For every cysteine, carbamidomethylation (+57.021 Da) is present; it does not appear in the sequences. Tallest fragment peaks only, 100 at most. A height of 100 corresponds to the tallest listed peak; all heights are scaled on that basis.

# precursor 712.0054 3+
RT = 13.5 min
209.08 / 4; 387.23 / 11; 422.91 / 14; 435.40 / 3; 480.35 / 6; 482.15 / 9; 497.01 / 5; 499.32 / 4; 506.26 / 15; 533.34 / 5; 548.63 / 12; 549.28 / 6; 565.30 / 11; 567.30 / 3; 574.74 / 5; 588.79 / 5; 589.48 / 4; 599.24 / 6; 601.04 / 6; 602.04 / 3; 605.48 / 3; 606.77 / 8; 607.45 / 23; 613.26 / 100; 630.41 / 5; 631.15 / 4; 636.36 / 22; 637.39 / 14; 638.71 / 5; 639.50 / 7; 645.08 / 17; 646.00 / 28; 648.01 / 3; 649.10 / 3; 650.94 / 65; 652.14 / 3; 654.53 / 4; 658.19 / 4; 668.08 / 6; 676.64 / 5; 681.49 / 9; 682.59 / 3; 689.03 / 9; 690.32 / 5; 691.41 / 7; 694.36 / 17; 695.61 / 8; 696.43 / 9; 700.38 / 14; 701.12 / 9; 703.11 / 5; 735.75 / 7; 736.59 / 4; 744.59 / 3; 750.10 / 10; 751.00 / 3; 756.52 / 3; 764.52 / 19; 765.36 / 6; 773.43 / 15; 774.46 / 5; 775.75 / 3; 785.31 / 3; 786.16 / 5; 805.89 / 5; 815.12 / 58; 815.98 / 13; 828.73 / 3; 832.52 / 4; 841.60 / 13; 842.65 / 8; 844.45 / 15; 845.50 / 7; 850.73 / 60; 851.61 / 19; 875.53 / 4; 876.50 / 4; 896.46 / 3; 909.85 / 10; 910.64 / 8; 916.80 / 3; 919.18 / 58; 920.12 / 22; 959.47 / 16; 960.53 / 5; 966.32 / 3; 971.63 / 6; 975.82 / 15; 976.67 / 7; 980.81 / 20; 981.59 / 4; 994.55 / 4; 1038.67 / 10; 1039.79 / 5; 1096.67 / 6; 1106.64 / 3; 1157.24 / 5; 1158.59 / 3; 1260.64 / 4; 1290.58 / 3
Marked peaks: 387.23 is y6++; 422.91 is y7++; 435.40 is b4+; 506.26 is b5+; 548.63 is y9++; 565.30 is y4+; 607.45 is b6+; 613.26 is y15+++; 630.41 is y10++; 636.36 is y5+; 646.00 is b11++; 650.94 is y16+++; 681.49 is b12++; 744.59 is b7+; 750.10 is b13++; 764.52 is y12++; 773.43 is y6+; 774.46 is y6+ isotope; 815.12 is y13++; 841.60 is y14-H2O++; 844.45 is y7+; 845.50 is y7+ isotope; 850.73 is y14++; 875.53 is b8+; 919.18 is y15++; 959.47 is y8+; 960.53 is y8+ isotope; 975.82 is y16++; 980.81 is b17++; 1038.67 is b9+; 1039.79 is b9+ isotope; 1096.67 is y9+; 1290.58 is b11+
Candidates, best first:
1) ALLHATHMYHDAHANFER, probability 99%
Modifications: none
Monoisotopic mass: 2132.9963 Da
Mass error: -0.9 ppm
Matched intensity: 61%
Cleavages seen: 14 of 17
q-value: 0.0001
Taxon: Trypanosoma brucei
Order taken from the database: A1-L2, N15-E17

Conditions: This one is from Trypanosoma brucei brucei TREU927. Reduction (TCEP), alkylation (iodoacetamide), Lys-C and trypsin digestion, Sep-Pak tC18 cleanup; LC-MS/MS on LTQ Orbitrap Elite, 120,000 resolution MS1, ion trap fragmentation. Sample conditions: strain: TREU927; material: affinity-purified mitoribosomal small subunit assembly intermediate. Protein cleavage by trypsin. The measurements were made on LTQ Orbitrap Elite. Fragment tolerance: 0.5 m/z.